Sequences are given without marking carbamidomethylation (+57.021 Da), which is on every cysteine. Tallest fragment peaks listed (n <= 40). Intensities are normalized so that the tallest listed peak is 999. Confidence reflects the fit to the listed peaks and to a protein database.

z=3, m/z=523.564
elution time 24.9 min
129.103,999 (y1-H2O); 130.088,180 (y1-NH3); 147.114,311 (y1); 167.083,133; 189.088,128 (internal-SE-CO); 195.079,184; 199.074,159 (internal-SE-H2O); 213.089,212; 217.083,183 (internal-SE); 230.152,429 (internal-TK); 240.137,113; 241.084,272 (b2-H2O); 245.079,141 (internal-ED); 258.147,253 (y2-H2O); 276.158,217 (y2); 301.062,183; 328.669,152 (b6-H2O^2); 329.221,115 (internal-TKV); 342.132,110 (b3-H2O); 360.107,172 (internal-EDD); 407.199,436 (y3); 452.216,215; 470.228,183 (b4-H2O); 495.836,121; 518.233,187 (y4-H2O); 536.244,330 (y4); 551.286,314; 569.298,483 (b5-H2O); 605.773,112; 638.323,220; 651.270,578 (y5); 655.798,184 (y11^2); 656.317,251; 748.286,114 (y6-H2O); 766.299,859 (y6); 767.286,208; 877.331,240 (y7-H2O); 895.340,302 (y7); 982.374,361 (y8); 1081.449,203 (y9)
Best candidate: EETKVSEDDEMEK (confidence 0.99)
Modifications: none
Chemical formula: C62H101N15O30S
Intensity explained: 79%
Backbone bonds with an ion: 10 of 12
Observed mass: 1567.670 Da
Residues the ladder does not order: T3-K4

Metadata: The sample was obtained from Homo sapiens. Enzymatic digestion was performed using trypsin. Fragmentation = HCD.